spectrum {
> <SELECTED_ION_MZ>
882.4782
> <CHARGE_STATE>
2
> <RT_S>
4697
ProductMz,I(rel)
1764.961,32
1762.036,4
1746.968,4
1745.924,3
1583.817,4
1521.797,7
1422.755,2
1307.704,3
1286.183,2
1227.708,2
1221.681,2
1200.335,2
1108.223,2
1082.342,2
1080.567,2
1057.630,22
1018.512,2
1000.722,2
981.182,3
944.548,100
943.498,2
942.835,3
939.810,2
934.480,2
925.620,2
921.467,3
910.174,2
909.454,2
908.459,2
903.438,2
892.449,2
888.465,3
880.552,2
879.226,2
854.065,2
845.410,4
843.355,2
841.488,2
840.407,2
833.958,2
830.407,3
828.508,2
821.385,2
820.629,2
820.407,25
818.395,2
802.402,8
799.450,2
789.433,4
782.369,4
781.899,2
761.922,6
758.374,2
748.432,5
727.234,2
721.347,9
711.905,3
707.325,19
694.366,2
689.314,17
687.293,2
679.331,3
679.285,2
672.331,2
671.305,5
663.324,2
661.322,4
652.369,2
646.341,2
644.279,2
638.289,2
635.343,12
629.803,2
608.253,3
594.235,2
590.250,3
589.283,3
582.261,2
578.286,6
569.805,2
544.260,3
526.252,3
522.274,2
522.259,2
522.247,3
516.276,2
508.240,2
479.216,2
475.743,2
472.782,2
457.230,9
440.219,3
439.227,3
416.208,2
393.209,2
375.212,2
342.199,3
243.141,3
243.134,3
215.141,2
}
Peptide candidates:
* EIVDSYLPVILDM(+15.99)IK 0.99
Protein match: Prosaposin (PSAP, P26779); Residues: 108-122; Species: Bos taurus; Measured neutral mass: 1762.942 Da; Order not shown by the fragments: E1-I2, P8-V9, D12-K15
Fragment annotation: a2 215.141; b2 243.134; b3 342.199; b4 457.230; y8^2+ 472.782; internal-DSYL 479.216; y4 522.259; b5-H2O 526.252; b5 544.260; y5 635.343; a6 679.331; b6-H2O 689.314; b6 707.325; y6 748.432; b7-H2O 802.402; b7 820.407; y8-CH4SO 880.552; y8 944.548; y9 1057.630; y12 1422.755

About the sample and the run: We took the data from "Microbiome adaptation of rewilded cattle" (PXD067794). The sample material stems from Bos taurus. Protein digestion was performed with trypsin. The spectra were recorded on timsTOF Pro.